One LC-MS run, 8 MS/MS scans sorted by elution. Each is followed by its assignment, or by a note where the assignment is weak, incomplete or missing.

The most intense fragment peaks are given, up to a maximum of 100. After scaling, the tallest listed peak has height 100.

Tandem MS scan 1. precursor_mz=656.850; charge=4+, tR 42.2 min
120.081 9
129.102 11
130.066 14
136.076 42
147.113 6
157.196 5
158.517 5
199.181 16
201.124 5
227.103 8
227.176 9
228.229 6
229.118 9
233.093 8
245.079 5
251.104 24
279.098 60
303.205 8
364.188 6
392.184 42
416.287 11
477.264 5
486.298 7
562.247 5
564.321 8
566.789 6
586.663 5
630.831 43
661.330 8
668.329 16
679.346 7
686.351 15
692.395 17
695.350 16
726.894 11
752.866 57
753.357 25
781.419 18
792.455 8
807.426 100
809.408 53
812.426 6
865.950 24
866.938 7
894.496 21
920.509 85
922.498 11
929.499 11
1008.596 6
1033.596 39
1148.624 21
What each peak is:
| m/z | ion |
|---|---|
| 147.113 | y1 |
| 929.499 | y7 |
| 630.831 | y10^2 |
| 695.350 | y11^2 |
| 752.866 | y12^2 |
| 809.408 | y13^2 |
| 865.950 | y14^2 |
| 922.498 | y15^2 |
| 668.329 | b6 |
| 781.419 | b7 |
| 894.496 | b8 |
| 129.102 | y1-18 |
| 686.351 | y11-18^2 |
| 120.081 | Imm-F |
Call: LAQEPELLLLDEPFSHIDNFRK, 0.99
Explained intensity: 32% | Order not shown by the fragments: L1-E6, P13-S15, H16-R21

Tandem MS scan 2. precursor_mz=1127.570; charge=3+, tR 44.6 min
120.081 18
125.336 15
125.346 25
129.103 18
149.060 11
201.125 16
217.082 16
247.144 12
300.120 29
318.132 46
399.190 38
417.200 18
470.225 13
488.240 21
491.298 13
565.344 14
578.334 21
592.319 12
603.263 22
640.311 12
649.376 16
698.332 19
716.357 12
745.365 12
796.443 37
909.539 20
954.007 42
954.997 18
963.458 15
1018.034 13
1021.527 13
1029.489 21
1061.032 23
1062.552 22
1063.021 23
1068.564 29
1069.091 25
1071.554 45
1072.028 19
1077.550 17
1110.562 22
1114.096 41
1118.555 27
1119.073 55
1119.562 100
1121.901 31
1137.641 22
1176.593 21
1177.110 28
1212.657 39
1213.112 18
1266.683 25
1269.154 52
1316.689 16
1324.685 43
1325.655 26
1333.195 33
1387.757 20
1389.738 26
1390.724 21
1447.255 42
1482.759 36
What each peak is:
| m/z | ion |
|---|---|
| 491.298 | y4 |
| 578.334 | y5 |
| 649.376 | y6 |
| 796.443 | y7 |
| 909.539 | y8 |
| 1137.641 | y10 |
| 1266.683 | y11 |
| 954.007 | y17^2 |
| 1018.034 | y18^2 |
| 1068.564 | y19^2 |
| 1176.593 | y21^2 |
| 1269.154 | y23^2 |
| 1333.195 | y24^2 |
| 1389.738 | y25^2 |
| 1447.255 | y26^2 |
| 1482.759 | y27^2 |
| 217.082 | b2 |
| 318.132 | b3 |
| 417.200 | b4 |
| 488.240 | b5 |
| 603.263 | b6 |
| 716.357 | b7 |
| 1029.489 | b10 |
| 129.103 | y1-18 |
| 1324.685 | y24-17^2 |
| 300.120 | b3-18 |
| 399.190 | b4-18 |
| 470.225 | b5-18 |
| 698.332 | b7-18 |
| 1121.901 | precursor-17^3 |
| 201.125 | int. TV |
| 120.081 | Imm-F |
Call: TDTVADLQNATDTKPTAEEIEDLIFASKLCK, 0.90

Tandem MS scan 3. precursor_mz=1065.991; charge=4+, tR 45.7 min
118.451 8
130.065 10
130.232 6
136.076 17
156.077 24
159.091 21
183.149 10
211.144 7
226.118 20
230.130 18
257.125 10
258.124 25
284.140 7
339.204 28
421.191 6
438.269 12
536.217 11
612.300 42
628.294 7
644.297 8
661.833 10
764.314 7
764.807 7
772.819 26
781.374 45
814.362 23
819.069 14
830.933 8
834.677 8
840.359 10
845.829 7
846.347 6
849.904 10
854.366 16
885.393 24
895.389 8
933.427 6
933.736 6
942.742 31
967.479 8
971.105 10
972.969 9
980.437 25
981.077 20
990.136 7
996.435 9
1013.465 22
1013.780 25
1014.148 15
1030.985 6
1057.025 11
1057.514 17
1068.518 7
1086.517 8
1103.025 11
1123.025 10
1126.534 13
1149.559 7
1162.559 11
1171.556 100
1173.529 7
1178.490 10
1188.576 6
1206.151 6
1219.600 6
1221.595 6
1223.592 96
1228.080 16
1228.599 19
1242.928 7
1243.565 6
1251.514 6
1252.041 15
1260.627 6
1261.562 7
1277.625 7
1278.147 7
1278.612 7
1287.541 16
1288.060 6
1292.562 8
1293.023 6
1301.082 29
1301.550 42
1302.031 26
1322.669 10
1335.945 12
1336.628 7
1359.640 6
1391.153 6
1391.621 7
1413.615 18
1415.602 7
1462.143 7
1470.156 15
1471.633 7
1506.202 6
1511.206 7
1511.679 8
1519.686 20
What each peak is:
| m/z | ion |
|---|---|
| 156.077 | y1 |
| 257.125 | y2 |
| 628.294 | y5 |
| 814.362 | y7 |
| 885.393 | y8 |
| 1013.465 | y9 |
| 1126.534 | y10 |
| 1223.592 | y11 |
| 612.300 | y11^2 |
| 1322.669 | y12 |
| 661.833 | y12^2 |
| 830.933 | y15^2 |
| 1123.025 | y20^2 |
| 1171.556 | y21^2 |
| 1228.080 | y22^2 |
| 1277.625 | y23^2 |
| 258.124 | b2 |
| 421.191 | b3 |
| 536.217 | b4 |
| 772.819 | b13^2 |
| 854.366 | b14^2 |
| 1251.514 | b21^2 |
| 1413.615 | b24^2 |
| 1470.156 | b25^2 |
| 1519.686 | b26^2 |
| 996.435 | y9-17 |
| 1162.559 | y21-18^2 |
| 1219.600 | y22-17^2 |
| 764.314 | b13-17^2 |
| 845.829 | b14-17^2 |
| 230.130 | a2 |
| 183.149 | int. LP-28 |
| 211.144 | int. LP |
| 226.118 | int. PQ |
| 339.204 | int. PQI |
| 438.269 | int. VPQI |
| 136.076 | Imm-Y |
| 159.091 | Imm-W |
Call: WAYDYSKTNENGDYVLPGQDFVPQIVPLQAGEEELTH, carrying a calcium ion in place of two protons (+37.947 Da) at an undetermined site, 0.90

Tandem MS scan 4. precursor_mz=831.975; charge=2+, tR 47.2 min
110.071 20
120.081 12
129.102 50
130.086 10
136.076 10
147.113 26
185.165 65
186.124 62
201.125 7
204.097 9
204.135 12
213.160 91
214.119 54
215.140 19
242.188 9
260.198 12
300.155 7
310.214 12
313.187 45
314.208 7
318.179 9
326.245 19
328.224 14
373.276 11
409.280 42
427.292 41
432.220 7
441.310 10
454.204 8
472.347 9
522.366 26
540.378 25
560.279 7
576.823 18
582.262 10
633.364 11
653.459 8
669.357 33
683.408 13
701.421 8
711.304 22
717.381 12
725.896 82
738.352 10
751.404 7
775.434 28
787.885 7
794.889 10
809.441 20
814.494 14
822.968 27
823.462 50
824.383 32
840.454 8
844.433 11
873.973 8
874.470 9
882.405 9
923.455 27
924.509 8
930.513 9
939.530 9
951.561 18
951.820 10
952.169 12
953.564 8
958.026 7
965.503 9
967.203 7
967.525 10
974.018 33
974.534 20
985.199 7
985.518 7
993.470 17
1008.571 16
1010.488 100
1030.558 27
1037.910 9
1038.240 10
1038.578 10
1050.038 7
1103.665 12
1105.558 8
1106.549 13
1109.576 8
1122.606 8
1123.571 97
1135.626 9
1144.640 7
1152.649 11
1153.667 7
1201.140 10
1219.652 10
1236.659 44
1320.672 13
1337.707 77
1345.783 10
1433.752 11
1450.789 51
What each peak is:
| m/z | ion |
|---|---|
| 147.113 | y1 |
| 204.135 | y2 |
| 318.179 | y3 |
| 432.220 | y4 |
| 560.279 | y5 |
| 711.304 | y6 |
| 824.383 | y7 |
| 923.455 | y8 |
| 1010.488 | y9 |
| 1123.571 | y10 |
| 1236.659 | y11 |
| 1337.707 | y12 |
| 669.357 | y12^2 |
| 1450.789 | y13 |
| 725.896 | y13^2 |
| 775.434 | y14^2 |
| 213.160 | b2 |
| 326.245 | b3 |
| 427.292 | b4 |
| 540.378 | b5 |
| 653.459 | b6 |
| 1103.665 | b10 |
| 1345.783 | b12 |
| 129.102 | y1-18 |
| 130.086 | y1-17 |
| 186.124 | y2-18 |
| 993.470 | y9-17 |
| 1105.558 | y10-18 |
| 1106.549 | y10-17 |
| 1320.672 | y12-17 |
| 1433.752 | y13-17 |
| 717.381 | y13-17^2 |
| 409.280 | b4-18 |
| 522.366 | b5-18 |
| 185.165 | a2 |
| 822.968 | precursor-18^2 |
| 823.462 | precursor-17^2 |
| 201.125 | int. LS |
| 215.140 | int. IT |
| 310.214 | int. ITL-18 |
| 314.208 | int. VIT |
| 328.224 | int. ITL |
| 441.310 | int. ITLL |
Call: IVITLLSVLEQNNGK and a sodium ion in place of a proton (+21.982 Da), position not fixed by the fragments, 0.90

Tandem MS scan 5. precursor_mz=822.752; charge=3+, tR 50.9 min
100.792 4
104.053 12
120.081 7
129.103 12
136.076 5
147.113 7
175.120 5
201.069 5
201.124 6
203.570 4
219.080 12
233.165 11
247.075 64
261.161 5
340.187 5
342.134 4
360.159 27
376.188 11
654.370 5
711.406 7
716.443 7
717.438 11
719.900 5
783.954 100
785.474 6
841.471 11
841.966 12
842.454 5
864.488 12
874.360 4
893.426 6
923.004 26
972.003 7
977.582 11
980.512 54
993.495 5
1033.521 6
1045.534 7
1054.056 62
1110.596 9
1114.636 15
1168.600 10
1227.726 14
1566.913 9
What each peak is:
| m/z | ion |
|---|---|
| 147.113 | y1 |
| 717.438 | y6 |
| 864.488 | y7 |
| 977.582 | y8 |
| 1114.636 | y9 |
| 1227.726 | y10 |
| 1566.913 | y13 |
| 783.954 | y13^2 |
| 841.471 | y14^2 |
| 923.004 | y15^2 |
| 980.512 | y16^2 |
| 1054.056 | y17^2 |
| 1110.596 | y18^2 |
| 247.075 | b2 |
| 360.159 | b3 |
| 129.103 | y1-18 |
| 972.003 | y16-17^2 |
| 1045.534 | y17-17^2 |
| 219.080 | a2 |
| 233.165 | int. IF-28 |
| 261.161 | int. IF |
| 340.187 | int. PEI |
| 342.134 | int. DPE |
| 376.188 | int. DIF |
| 104.053 | Imm-M |
| 120.081 | Imm-F |
| 136.076 | Imm-Y |
| 841.966 | y14^2 isotope |
Call: MDIFDYDPEILHIFSRDVLK, 0.99
Explained intensity: 86% | Order not shown by the fragments: M1-D2, P8-I10, S15-L19

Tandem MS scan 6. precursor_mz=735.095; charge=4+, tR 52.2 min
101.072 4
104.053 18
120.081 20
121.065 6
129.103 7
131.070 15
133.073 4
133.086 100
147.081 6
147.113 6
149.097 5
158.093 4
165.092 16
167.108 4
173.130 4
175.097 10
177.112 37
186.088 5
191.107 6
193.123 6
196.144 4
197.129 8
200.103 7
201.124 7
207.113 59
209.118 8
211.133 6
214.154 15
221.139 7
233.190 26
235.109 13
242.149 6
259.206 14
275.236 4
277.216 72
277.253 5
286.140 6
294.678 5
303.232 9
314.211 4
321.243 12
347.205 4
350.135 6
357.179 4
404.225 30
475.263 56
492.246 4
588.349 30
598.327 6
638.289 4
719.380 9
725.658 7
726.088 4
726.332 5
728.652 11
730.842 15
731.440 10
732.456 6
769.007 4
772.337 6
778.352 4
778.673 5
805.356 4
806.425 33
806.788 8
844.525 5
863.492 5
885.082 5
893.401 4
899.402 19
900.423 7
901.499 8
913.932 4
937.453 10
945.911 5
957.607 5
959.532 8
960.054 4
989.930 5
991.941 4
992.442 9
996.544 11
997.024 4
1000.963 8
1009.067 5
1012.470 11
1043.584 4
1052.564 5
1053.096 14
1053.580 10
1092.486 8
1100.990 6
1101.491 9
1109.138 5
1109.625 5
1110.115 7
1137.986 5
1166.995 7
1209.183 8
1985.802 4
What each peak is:
| m/z | ion |
|---|---|
| 347.205 | y3 |
| 404.225 | y4 |
| 475.263 | y5 |
| 588.349 | y6 |
| 294.678 | y6^2 |
| 719.380 | y7 |
| 806.425 | y8 |
| 937.453 | y9 |
| 805.356 | y15^2 |
| 899.402 | y25^3 |
| 242.149 | b2 |
| 1000.963 | b18^2 |
| 158.093 | y1-17 |
| 945.911 | y18-17^2 |
| 1012.470 | b9-18 |
| 991.941 | b18-18^2 |
| 992.442 | b18-17^2 |
| 1100.990 | b20-18^2 |
| 1101.491 | b20-17^2 |
| 1166.995 | b21-17^2 |
| 101.072 | a1 |
| 214.154 | a2 |
| 730.842 | precursor-17^4 |
| 104.053 | Imm-M |
| 120.081 | Imm-F |
Call: QIAEDKMVDLNAFTVESAMSMIAGTAR plus a calcium ion in place of two protons (+37.947 Da), site not determined, 0.40

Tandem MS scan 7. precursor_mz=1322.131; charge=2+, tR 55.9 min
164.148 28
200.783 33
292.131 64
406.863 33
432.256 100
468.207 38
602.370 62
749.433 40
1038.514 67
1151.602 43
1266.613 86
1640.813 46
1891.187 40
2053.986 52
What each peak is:
| m/z | ion |
|---|---|
| 432.256 | y4 |
| 602.370 | y6 |
| 749.433 | y7 |
| 1038.514 | y9 |
| 1151.602 | y10 |
| 1266.613 | y11 |
| 292.131 | b2 |
Call: YQEGLGEVQEMIDIC[+71.0371]DFAVGLSR, 0.90

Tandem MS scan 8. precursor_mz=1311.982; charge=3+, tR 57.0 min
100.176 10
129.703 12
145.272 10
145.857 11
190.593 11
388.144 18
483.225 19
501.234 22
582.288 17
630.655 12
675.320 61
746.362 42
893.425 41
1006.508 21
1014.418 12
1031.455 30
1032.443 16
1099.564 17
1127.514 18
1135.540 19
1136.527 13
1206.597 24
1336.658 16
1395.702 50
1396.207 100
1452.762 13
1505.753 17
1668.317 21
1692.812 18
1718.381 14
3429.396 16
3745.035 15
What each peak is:
| m/z | ion |
|---|---|
| 675.320 | y6 |
| 746.362 | y7 |
| 893.425 | y8 |
| 1006.508 | y9 |
| 1135.540 | y10 |
| 1206.597 | y11 |
| 1505.753 | y14 |
| 1395.702 | y24^2 |
| 388.144 | b4 |
| 501.234 | b5 |
| 1031.455 | b10 |
| 483.225 | b5-18 |
| 582.288 | b6-18 |
| 1014.418 | b10-17 |
| 1127.514 | b11-17 |
| 1396.207 | y24^2 isotope |
Call: N[+0.9840]GNTLVADNMIPFEEINKQIWGLEAEIFAPC[+71.0371]AASR, 0.80; NGN[+0.9840]TLVADNMIPFEEINKQIWGLEAEIFAPC[+71.0371]AASR, 0.05
Too few site-determining ions to place the modification firmly.

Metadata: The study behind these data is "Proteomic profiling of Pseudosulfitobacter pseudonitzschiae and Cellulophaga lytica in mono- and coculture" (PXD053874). Species listed for the study: Cellulophaga lytica and Pseudosulfitobacter pseudonitzschiae. Recorded for this sample: material: cells from agar colonies; medium: RMAR agar (1.2% agar). Peptides were produced with trypsin as the protease. Peptides were fragmented with HCD and the spectra were recorded on Orbitrap Exploris 480.